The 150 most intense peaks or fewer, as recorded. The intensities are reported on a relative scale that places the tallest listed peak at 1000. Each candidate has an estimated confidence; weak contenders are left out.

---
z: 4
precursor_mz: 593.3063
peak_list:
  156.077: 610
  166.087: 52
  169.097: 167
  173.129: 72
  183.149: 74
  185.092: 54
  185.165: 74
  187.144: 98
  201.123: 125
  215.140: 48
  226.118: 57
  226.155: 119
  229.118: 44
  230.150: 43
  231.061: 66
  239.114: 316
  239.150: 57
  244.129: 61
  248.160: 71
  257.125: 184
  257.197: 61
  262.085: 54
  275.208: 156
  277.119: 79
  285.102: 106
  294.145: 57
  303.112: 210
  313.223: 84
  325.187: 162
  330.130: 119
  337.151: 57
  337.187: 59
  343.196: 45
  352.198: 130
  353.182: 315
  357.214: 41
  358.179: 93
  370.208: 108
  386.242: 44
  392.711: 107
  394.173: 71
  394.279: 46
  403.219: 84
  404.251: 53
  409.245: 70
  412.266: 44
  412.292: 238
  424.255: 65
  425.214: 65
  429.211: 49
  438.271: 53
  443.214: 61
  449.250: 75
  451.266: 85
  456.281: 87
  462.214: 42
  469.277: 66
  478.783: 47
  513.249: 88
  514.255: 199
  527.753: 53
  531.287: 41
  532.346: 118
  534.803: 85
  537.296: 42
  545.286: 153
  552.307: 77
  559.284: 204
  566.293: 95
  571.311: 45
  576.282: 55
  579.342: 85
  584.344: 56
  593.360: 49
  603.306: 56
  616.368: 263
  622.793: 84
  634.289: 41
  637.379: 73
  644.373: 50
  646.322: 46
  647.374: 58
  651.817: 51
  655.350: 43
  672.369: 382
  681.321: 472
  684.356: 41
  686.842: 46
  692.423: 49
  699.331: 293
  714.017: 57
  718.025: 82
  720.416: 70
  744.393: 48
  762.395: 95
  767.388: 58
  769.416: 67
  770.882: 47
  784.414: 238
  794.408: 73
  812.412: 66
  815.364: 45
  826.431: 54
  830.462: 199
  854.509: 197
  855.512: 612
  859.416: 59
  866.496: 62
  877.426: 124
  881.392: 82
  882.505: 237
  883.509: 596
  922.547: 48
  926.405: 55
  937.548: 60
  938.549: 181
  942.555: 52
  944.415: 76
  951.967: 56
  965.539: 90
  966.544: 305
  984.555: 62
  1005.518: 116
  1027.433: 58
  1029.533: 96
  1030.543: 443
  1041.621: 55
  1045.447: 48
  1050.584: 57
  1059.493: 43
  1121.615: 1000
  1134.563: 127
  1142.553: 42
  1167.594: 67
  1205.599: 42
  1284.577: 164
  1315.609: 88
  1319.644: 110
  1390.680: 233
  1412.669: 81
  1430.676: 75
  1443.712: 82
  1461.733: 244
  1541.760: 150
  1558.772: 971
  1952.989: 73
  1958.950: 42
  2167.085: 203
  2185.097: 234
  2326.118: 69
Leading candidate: QQIVDDLPAANAEKDDDKEKK
Est. probability: 90%
Formula: C99H164N28O39 | Share of listed intensity explained: 28% | Precursor neutral mass: 2369.196 Da
Peak assignments:
1558.772,y14
681.321,b6-18
239.114,b2-18
353.182,b3-17
699.331,b6
1390.680,y12
257.125,b2
275.208,y2
352.198,b3-18
1134.563,y9
877.426,y7
330.130,internal VDD
532.346,y4
1005.518,y8
1319.644,y11
370.208,b3
762.395,y6
566.293,b5-18
451.266,b4-18
1443.712,y13-18
794.408,b7-18
469.277,b4
812.412,b7
425.214,internal PAANA
443.214,internal IVDD
257.197,y2-18
859.416,y7-18
647.374,y5
603.306,y10^2+
404.251,y3
651.817,y11-17^2+
744.393,y6-18
770.882,y14-18^2+
686.842,y12-18^2+
386.242,y3-18
1205.599,y10

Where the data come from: This sample is of Caenorhabditis elegans origin. Proteins were cut into peptides with chymotrypsin.